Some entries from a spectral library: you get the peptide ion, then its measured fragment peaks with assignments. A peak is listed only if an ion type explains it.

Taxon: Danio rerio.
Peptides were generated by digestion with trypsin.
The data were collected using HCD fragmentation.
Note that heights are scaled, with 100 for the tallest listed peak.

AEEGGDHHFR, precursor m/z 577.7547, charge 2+
    173.093, Intensität 100 = a_2
    175.119, Intensität 23 = y_1
    201.087, Intensität 63 = b_2
    322.188, Intensität 34 = y_2
    413.193, Intensität 31 = y_7 2+
    459.247, Intensität 35 = y_3
    468.707, Intensität 37 = y_8-H2O 2+
    477.713, Intensität 31 = y_8 2+
    533.229, Intensität 22 = y_9-H2O 2+
    596.307, Intensität 69 = y_4
    768.353, Intensität 16 = y_6
    825.377, Intensität 62 = y_7
    936.409, Intensität 20 = y_8-H2O
    954.421, Intensität 88 = y_8
How sure: near certain, 99%